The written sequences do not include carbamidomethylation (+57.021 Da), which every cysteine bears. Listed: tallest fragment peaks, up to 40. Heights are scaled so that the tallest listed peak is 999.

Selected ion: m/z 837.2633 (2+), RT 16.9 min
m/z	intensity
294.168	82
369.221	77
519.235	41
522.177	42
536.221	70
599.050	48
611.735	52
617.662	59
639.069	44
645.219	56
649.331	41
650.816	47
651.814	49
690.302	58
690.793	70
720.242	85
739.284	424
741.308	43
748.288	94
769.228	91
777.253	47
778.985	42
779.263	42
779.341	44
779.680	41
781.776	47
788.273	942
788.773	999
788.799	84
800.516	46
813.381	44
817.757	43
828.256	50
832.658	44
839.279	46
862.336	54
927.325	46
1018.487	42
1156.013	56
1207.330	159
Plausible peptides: {"HRS[+79.9663]S[+79.9663]DS[+79.9663]DLS[+79.9663]PPR": "70%"}
Peaks accounted for:
369.221 → y3 +PPR
536.221 → y4 +S[+79.9663]
294.168 → b2 +HR
645.219 → b5-H3PO4
1207.330 → b9-H3PO4
788.273 → parent-H3PO4++
828.256 → parent-H2O++
788.773 → parent-H3PO4++ isotope

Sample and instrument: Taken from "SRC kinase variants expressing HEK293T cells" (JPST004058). Sample source (organism): Homo sapiens. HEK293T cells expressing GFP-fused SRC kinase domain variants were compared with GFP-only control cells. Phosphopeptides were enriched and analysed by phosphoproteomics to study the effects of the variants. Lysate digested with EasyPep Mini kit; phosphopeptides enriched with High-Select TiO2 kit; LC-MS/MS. Proteins were subjected to digestion with trypsin.